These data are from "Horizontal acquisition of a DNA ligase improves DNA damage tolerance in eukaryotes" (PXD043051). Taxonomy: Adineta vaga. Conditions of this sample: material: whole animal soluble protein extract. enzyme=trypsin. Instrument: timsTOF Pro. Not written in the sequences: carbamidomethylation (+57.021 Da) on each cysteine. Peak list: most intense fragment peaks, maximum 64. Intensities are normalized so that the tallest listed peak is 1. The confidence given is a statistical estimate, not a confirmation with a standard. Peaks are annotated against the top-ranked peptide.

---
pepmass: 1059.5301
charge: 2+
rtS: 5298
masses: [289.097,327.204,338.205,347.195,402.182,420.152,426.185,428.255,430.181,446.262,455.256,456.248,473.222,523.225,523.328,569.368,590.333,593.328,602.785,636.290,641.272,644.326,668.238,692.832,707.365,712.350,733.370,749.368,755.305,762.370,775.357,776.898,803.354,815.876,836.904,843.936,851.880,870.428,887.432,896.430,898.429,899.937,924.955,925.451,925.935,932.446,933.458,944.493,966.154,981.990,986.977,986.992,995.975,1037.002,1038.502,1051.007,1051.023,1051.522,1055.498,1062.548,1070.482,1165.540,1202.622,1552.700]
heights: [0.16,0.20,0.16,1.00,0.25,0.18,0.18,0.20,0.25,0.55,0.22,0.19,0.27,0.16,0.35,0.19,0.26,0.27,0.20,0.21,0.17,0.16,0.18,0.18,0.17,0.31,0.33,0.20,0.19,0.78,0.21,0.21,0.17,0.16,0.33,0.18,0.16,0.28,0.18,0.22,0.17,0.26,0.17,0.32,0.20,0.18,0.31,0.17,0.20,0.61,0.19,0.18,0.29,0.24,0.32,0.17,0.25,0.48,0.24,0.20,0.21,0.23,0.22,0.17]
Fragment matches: {"347.195": "y3 +AEK", "446.262": "y4 +V", "593.328": "y5 +F", "707.365": "y6 +N", "870.428": "y7 +Y", "1055.498": "y9 +NA", "896.430": "y16++", "924.955": "y17++ +G", "327.204": "b4", "455.256": "b5 +Q", "762.370": "b8 +IGD[Cation:Na]", "428.255": "y4-H2O", "1038.502": "y9-NH3", "887.432": "y16-H2O++", "1051.007": "parent-NH3++", "925.451": "y17++ isotope"}
Hits: {"GVIGQIGDTISNAYNFVAEK, carrying a sodium ion in place of a proton (+21.982 Da) at an undetermined site": "good"}